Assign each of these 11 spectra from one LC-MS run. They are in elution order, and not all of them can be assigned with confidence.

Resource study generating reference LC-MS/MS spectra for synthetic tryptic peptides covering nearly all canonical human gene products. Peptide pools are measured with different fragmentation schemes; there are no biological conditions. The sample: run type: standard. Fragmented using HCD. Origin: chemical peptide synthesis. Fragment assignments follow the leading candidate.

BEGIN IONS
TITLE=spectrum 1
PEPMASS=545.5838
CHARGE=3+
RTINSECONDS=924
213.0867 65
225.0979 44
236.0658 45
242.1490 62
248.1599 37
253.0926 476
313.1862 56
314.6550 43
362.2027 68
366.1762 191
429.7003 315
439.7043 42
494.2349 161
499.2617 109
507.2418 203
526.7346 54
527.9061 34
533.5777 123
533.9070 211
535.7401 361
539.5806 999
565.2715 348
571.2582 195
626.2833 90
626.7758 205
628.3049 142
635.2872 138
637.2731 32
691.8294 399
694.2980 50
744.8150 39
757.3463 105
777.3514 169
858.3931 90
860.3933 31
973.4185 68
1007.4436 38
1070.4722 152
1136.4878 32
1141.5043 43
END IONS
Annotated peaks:
| m/z | ion |
|---|---|
| 248.1599 | y2 +TK |
| 362.2027 | y3 +N |
| 499.2617 | y4 +H |
| 628.3049 | y5 +E |
| 314.6550 | y5^2 |
| 757.3463 | y6 +E |
| 858.3931 | y7 +T |
| 429.7003 | y7^2 |
| 973.4185 | y8 +D |
| 1070.4722 | y9 +P |
| 535.7401 | y9^2 |
| 1141.5043 | y10 +A |
| 571.2582 | y10^2 |
| 635.2872 | y11^2 +Q |
| 691.8294 | y12^2 +L |
| 507.2418 | y13^3 +H |
| 253.0926 | b2 +DH |
| 366.1762 | b3 +L |
| 494.2349 | b4 +Q |
| 565.2715 | b5 +A |
| 777.3514 | b7 +PD |
| 439.7043 | b8^2 +T |
| 1007.4436 | b9 +E |
| 1136.4878 | b10 +E |
| 637.2731 | b11^2 +H |
| 694.2980 | b12^2 +N |
| 744.8150 | b13^2 +T |
| 526.7346 | y9-H2O^2 |
| 626.2833 | y11-H2O^2 |
| 626.7758 | y11-NH3^2 |
| 860.3933 | b8-H2O |
| 225.0979 | a2 |
| 539.5806 | prec-H2O^3 |
| 213.0867 | int(PD) |
| 242.1490 | int(LQ) |
| 313.1862 | int(LQA) |
Peptide matches:
  DHLQAPDTEEHNTK	99%
Intensity explained: 93%

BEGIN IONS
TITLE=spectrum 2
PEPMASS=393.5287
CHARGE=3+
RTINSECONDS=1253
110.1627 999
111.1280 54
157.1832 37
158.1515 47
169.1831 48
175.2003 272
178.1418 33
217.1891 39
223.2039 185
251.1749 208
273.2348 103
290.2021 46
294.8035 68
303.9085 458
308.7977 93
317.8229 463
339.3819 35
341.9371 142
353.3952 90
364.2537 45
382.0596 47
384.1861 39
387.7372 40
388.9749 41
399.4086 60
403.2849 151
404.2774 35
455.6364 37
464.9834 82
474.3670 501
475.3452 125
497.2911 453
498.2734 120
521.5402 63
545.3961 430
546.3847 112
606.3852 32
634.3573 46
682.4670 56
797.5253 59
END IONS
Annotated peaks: -
Peptide matches:
  HLMDHAAIDR	60%

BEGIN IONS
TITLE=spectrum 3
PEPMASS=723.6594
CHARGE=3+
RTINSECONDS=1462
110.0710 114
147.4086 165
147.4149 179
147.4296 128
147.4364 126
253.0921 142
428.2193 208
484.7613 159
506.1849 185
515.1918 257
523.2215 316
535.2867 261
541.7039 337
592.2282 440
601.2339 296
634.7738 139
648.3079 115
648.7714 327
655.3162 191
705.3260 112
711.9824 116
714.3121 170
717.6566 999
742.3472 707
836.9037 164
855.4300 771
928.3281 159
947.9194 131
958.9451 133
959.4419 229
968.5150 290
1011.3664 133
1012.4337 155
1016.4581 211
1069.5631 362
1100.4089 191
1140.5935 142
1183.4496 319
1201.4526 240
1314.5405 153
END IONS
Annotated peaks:
| m/z | ion |
|---|---|
| 655.3162 | y5 |
| 742.3472 | y6 +S |
| 855.4300 | y7 +L |
| 428.2193 | y7^2 |
| 968.5150 | y8 +I |
| 484.7613 | y8^2 |
| 1069.5631 | y9 +T |
| 535.2867 | y9^2 |
| 1140.5935 | y10 +A |
| 836.9037 | y16^2 |
| 958.9451 | y18^2 +ED |
| 1016.4581 | y19^2 +D |
| 253.0921 | b2 +HD |
| 928.3281 | b9 |
| 515.1918 | b10^2 +T |
| 1100.4089 | b11 +A |
| 1201.4526 | b12 +T |
| 601.2339 | b12^2 |
| 1314.5405 | b13 +I |
| 714.3121 | b14^2 +L |
| 1011.3664 | b10-H2O |
| 506.1849 | b10-H2O^2 |
| 541.7039 | b11-H2O^2 |
| 1183.4496 | b12-H2O |
| 592.2282 | b12-H2O^2 |
| 648.7714 | b13-H2O^2 |
| 717.6566 | prec-H2O^3 |
| 110.0710 | imm H |
| 959.4419 | y18^2 isotope |
Peptide matches:
  HDEDGGTTDTATILSNQHEK	99%
Intensity explained: 83%

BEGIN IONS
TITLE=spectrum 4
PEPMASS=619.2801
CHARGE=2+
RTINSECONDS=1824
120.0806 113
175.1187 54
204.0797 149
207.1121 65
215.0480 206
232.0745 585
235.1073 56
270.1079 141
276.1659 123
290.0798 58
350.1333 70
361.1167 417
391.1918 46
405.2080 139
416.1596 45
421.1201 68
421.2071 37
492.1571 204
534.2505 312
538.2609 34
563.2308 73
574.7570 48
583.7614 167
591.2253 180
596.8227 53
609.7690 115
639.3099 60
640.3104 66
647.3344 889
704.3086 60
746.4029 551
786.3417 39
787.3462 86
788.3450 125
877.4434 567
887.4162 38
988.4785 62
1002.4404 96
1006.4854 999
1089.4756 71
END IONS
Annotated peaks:
| m/z | ion |
|---|---|
| 175.1187 | y1 +R |
| 276.1659 | y2 +T |
| 405.2080 | y3 +E |
| 534.2505 | y4 +E |
| 647.3344 | y5 +L |
| 746.4029 | y6 +V |
| 877.4434 | y7 +M |
| 1006.4854 | y8 +E |
| 583.7614 | y9^2 +C[Carbamidomethyl] |
| 232.0745 | b2 +AC[Carbamidomethyl] |
| 361.1167 | b3 +E |
| 492.1571 | b4 +M |
| 591.2253 | b5 +V |
| 704.3086 | b6 +L |
| 988.4785 | y8-H2O |
| 574.7570 | y9-H2O^2 |
| 204.0797 | a2 |
| 563.2308 | a5 |
| 290.0798 | int(C[Carbamidomethyl]E) |
| 421.1201 | int(C[Carbamidomethyl]EM) |
Peptide matches:
  AC[Carbamidomethyl]EMVLEETR	99%
Intensity explained: 79%

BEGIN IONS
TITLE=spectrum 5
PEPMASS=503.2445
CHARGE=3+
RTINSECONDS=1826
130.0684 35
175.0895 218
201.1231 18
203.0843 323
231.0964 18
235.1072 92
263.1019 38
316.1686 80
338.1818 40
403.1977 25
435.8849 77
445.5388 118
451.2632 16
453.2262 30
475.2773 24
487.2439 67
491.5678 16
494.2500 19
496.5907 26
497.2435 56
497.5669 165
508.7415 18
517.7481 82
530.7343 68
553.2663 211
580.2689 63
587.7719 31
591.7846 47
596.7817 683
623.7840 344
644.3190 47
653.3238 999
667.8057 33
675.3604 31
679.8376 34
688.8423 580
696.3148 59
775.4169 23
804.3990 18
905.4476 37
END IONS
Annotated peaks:
| m/z | ion |
|---|---|
| 338.1818 | y2 +YR |
| 451.2632 | y3 +I |
| 675.3604 | y5 +SH |
| 804.3990 | y6 +E |
| 905.4476 | y7 +T |
| 453.2262 | y7^2 |
| 517.7481 | y8^2 +E |
| 553.2663 | y9^2 +A |
| 596.7817 | y10^2 +S |
| 653.3238 | y11^2 +L |
| 435.8849 | y11^3 |
| 688.8423 | y12^2 +A |
| 203.0843 | b2 +MA |
| 316.1686 | b3 +L |
| 403.1977 | b4 +S |
| 508.7415 | y8-H2O^2 |
| 587.7719 | y10-H2O^2 |
| 644.3190 | y11-H2O^2 |
| 679.8376 | y12-H2O^2 |
| 175.0895 | a2 |
| 497.2435 | prec-H2O^3 |
| 497.5669 | prec-NH3^3 |
| 201.1231 | int(LS) |
| 231.0964 | int(ET) |
Peptide matches:
  MALSAETESHIYR	99%
Intensity explained: 78%

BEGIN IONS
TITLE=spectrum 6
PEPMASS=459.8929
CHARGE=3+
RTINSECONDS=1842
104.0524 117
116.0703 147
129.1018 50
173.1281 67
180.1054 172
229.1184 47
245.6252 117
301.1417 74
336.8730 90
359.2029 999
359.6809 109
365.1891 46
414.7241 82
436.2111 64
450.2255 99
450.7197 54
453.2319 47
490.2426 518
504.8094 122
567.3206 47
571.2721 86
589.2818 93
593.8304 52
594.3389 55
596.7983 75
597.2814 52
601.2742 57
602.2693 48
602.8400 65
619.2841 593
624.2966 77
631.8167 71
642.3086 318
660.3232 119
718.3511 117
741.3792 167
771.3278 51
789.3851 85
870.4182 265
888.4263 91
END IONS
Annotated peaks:
| m/z | ion |
|---|---|
| 359.2029 | y3 +PSR |
| 180.1054 | y3^2 |
| 490.2426 | y4 +M |
| 245.6252 | y4^2 |
| 619.2841 | y5 +E |
| 718.3511 | y6 +V |
| 359.6809 | y6^2 |
| 789.3851 | y7 +A |
| 589.2818 | b6 |
| 660.3232 | b7 +A |
| 888.4263 | b9 +VE |
| 601.2742 | y5-H2O |
| 301.1417 | y5-H2O^2 |
| 571.2721 | b6-H2O |
| 642.3086 | b7-H2O |
| 741.3792 | b8-H2O |
| 870.4182 | b9-H2O |
| 229.1184 | int(VE) |
| 104.0524 | imm M |
Peptide matches:
  STETGLAVEMPSR	90%
Intensity explained: 74%

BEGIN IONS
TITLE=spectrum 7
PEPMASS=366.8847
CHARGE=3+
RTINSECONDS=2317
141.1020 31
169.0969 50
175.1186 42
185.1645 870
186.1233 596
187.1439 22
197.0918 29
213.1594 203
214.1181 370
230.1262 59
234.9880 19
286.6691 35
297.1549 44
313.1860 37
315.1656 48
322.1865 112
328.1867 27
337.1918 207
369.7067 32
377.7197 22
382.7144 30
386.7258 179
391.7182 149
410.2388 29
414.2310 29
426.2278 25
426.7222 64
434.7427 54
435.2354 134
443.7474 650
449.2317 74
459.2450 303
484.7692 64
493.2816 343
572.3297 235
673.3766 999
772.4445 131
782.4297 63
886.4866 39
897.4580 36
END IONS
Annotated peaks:
| m/z | ion |
|---|---|
| 175.1186 | y1 +R |
| 322.1865 | y2 +F |
| 459.2450 | y3 +H |
| 230.1262 | y3^2 |
| 572.3297 | y4 +I |
| 286.6691 | y4^2 |
| 673.3766 | y5 +T |
| 337.1918 | y5^2 |
| 772.4445 | y6 +V |
| 386.7258 | y6^2 |
| 886.4866 | y7 +N |
| 443.7474 | y7^2 |
| 493.2816 | y8^2 +V |
| 213.1594 | b2 +LV |
| 328.1867 | y5-H2O^2 |
| 377.7197 | y6-H2O^2 |
| 434.7427 | y7-H2O^2 |
| 435.2354 | y7-NH3^2 |
| 484.7692 | y8-NH3^2 |
| 185.1645 | a2 |
| 186.1233 | int(VN-CO) |
| 214.1181 | int(VN) |
| 297.1549 | int(NVT-H2O) |
| 313.1860 | int(VNV) |
| 315.1656 | int(NVT) |
| 414.2310 | int(VNVT) |
Peptide matches:
  LVNVTIHFR	99%
Intensity explained: 90%

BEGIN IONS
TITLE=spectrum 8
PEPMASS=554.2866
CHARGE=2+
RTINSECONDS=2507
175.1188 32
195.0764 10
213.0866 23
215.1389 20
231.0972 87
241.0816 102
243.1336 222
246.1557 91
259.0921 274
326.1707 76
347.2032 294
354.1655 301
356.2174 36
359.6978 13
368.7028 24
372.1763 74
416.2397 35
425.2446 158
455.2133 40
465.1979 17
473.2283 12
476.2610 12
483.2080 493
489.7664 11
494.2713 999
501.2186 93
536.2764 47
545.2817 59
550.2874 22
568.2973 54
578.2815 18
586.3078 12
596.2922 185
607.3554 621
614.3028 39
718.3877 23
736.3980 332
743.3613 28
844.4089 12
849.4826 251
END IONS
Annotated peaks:
| m/z | ion |
|---|---|
| 175.1188 | y1 +R |
| 246.1557 | y2 +A |
| 347.2032 | y3 +T |
| 494.2713 | y4 +F |
| 607.3554 | y5 +I |
| 736.3980 | y6 +E |
| 368.7028 | y6^2 |
| 849.4826 | y7 +L |
| 425.2446 | y7^2 |
| 489.7664 | y8^2 +E |
| 259.0921 | b2 +EE |
| 372.1763 | b3 +L |
| 501.2186 | b4 +E |
| 614.3028 | b5 +I |
| 476.2610 | y4-H2O |
| 718.3877 | y6-H2O |
| 359.6978 | y6-H2O^2 |
| 416.2397 | y7-H2O^2 |
| 241.0816 | b2-H2O |
| 354.1655 | b3-H2O |
| 483.2080 | b4-H2O |
| 596.2922 | b5-H2O |
| 743.3613 | b6-H2O |
| 844.4089 | b7-H2O |
| 231.0972 | a2 |
| 586.3078 | a5 |
| 545.2817 | prec-H2O^2 |
| 215.1389 | int(EL-CO) |
| 243.1336 | int(EL) |
| 356.2174 | int(LEI) |
Peptide matches:
  EELEIFTAR	99%
Intensity explained: 94%

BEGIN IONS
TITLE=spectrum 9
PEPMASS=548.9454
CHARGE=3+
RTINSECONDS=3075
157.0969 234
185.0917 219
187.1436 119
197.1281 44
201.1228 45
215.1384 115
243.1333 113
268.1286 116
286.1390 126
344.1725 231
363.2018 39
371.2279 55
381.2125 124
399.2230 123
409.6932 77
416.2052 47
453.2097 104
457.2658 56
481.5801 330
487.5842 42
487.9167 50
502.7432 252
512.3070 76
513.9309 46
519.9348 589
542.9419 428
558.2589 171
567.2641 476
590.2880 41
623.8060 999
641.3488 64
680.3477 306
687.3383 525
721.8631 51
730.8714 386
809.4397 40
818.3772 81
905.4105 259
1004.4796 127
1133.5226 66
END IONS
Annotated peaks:
| m/z | ion |
|---|---|
| 590.2880 | y4 |
| 687.3383 | y5 +P |
| 344.1725 | y5^2 |
| 818.3772 | y6 +M |
| 409.6932 | y6^2 |
| 905.4105 | y7 +S |
| 453.2097 | y7^2 |
| 1004.4796 | y8 +V |
| 502.7432 | y8^2 |
| 1133.5226 | y9 +E |
| 567.2641 | y9^2 |
| 623.8060 | y10^2 +L |
| 680.3477 | y11^2 +L |
| 730.8714 | y12^2 +T |
| 487.5842 | y12^3 |
| 519.9348 | y13^3 +P |
| 185.0917 | b2 +SP |
| 286.1390 | b3 +T |
| 399.2230 | b4 +L |
| 512.3070 | b5 +L |
| 641.3488 | b6 +E |
| 558.2589 | y9-H2O^2 |
| 721.8631 | y12-H2O^2 |
| 268.1286 | b3-H2O |
| 381.2125 | b4-H2O |
| 809.4397 | b8-H2O |
| 157.0969 | a2 |
| 371.2279 | a4 |
| 542.9419 | prec-H2O^3 |
| 187.1436 | int(TL-CO) |
| 197.1281 | int(TL-H2O) |
| 215.1384 | int(TL) |
| 243.1333 | int(LE) |
| 457.2658 | int(TLLE) |
| 487.9167 | y12^3 isotope |
Peptide matches:
  SPTLLEVSMPHFMR	99%
Intensity explained: 93%

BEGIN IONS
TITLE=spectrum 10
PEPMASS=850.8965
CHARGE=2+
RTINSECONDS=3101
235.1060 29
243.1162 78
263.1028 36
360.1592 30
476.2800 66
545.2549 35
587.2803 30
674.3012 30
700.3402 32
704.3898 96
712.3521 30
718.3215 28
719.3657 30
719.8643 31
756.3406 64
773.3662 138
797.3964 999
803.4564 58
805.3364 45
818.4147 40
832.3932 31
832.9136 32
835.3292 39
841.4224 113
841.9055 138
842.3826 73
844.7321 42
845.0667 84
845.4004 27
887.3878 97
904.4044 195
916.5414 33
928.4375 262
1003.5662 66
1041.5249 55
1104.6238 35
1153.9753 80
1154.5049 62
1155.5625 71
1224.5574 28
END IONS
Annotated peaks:
| m/z | ion |
|---|---|
| 700.3402 | y6 |
| 797.3964 | y7 +P |
| 928.4375 | y8 +M |
| 1041.5249 | y9 +L |
| 1155.5625 | y10 +N |
| 360.1592 | b3 +VEM |
| 773.3662 | b6 +WNL |
| 904.4044 | b7 +M |
| 756.3406 | b6-NH3 |
| 887.3878 | b7-NH3 |
| 841.9055 | prec-H2O^2 |
| 842.3826 | prec-NH3^2 |
| 545.2549 | int(MWNL) |
Peptide matches:
  VEMWNLMPPPAMER	90%
Intensity explained: 63%

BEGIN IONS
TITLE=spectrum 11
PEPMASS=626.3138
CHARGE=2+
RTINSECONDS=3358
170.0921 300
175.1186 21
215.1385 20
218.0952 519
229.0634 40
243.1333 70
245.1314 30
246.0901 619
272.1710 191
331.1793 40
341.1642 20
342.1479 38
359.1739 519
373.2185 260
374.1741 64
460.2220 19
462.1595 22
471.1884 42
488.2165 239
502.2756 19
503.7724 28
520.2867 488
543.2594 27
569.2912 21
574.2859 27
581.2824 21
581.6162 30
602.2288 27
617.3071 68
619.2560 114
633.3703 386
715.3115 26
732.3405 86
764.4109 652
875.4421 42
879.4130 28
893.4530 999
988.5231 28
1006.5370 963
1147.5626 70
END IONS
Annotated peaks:
| m/z | ion |
|---|---|
| 175.1186 | y1 +R |
| 272.1710 | y2 +P |
| 373.2185 | y3 +T |
| 520.2867 | y4 +F |
| 633.3703 | y5 +I |
| 764.4109 | y6 +M |
| 893.4530 | y7 +E |
| 1006.5370 | y8 +L |
| 503.7724 | y8^2 |
| 569.2912 | y9^2 +M |
| 246.0901 | b2 +NM |
| 359.1739 | b3 +L |
| 488.2165 | b4 +E |
| 619.2560 | b5 +M |
| 732.3405 | b6 +I |
| 879.4130 | b7 +F |
| 502.2756 | y4-H2O |
| 875.4421 | y7-H2O |
| 988.5231 | y8-H2O |
| 229.0634 | b2-NH3 |
| 341.1642 | b3-H2O |
| 342.1479 | b3-NH3 |
| 471.1884 | b4-NH3 |
| 602.2288 | b5-NH3 |
| 715.3115 | b6-NH3 |
| 218.0952 | a2 |
| 331.1793 | a3 |
| 460.2220 | a4 |
| 617.3071 | prec-H2O^2 |
| 215.1385 | int(LE-CO) |
| 243.1333 | int(LE) |
| 245.1314 | int(ML) |
| 374.1741 | int(MLE) |
Peptide matches:
  NMLEMIFTPR	99%
Intensity explained: 93%